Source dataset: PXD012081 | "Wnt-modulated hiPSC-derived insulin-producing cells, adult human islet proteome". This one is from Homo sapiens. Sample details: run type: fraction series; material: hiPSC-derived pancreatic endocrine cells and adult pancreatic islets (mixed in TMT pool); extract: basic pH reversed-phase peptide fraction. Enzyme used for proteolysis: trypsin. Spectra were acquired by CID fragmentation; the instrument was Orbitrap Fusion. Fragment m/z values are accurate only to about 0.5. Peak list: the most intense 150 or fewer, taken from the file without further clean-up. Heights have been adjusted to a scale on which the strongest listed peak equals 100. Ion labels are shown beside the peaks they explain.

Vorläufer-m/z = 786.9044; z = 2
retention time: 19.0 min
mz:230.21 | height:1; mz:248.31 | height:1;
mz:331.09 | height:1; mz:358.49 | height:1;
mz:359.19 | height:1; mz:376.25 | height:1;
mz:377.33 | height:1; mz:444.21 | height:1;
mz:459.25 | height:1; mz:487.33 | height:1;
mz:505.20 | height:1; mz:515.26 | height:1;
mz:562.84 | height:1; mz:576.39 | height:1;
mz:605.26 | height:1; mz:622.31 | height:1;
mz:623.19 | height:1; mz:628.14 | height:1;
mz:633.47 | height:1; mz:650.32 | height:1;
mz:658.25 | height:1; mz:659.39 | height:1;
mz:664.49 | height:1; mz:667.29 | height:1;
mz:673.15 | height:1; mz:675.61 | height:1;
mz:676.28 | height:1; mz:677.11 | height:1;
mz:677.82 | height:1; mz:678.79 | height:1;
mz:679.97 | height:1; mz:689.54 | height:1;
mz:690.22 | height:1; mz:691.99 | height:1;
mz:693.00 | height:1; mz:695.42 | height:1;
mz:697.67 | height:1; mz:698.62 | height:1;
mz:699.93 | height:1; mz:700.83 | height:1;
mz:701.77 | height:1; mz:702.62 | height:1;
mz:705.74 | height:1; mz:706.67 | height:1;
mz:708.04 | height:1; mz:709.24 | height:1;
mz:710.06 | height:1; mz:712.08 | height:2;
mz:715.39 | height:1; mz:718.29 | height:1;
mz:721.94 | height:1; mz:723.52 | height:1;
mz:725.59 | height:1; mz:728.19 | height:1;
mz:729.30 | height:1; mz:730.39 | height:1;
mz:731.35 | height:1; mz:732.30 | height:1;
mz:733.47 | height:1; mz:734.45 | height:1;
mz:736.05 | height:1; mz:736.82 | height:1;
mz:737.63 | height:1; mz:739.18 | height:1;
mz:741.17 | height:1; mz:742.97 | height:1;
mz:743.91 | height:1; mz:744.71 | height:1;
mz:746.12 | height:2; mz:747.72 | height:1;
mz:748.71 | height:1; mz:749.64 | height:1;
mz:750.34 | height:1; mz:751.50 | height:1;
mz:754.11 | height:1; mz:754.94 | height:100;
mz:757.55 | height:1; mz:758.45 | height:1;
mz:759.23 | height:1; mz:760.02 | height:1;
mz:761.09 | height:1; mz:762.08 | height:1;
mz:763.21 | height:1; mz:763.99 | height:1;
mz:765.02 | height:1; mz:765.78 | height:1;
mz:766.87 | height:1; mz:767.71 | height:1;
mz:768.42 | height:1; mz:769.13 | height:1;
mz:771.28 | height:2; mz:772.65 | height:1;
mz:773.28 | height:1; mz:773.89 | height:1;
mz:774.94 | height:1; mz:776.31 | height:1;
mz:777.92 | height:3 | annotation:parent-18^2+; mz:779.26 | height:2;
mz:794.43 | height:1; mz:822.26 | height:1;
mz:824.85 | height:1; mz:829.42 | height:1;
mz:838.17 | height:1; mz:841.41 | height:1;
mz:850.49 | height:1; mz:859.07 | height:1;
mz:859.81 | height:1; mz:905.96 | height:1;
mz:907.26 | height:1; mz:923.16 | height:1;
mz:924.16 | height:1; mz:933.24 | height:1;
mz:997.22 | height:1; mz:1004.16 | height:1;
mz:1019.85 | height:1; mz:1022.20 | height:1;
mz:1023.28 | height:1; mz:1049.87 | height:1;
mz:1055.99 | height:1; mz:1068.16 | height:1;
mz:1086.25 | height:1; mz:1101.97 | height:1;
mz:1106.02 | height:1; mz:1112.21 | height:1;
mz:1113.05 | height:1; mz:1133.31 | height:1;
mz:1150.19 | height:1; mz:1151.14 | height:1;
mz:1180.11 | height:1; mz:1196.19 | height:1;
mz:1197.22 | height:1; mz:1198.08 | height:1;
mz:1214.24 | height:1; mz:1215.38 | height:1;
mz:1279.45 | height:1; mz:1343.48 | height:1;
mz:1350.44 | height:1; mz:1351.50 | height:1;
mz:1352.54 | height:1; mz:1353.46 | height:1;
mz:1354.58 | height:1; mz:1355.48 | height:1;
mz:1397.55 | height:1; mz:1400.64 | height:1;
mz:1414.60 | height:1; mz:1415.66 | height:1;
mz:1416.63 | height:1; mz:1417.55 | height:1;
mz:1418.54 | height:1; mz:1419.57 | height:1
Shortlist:
1) (tmt)-EQYEAM(ox)AEK(tmt)	high, 90%
Formula: C62[13C]8H111N13[15N]2O23S
Calculated mass: 1571.7907 Da
Error: +2.3 ppm
Share of listed intensity explained: 2%
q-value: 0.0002
Protein: Keratin, type I cytoskeletal 15 (KRT15, P19012)
Organism: Homo sapiens
Residues the ladder does not order: E1-K9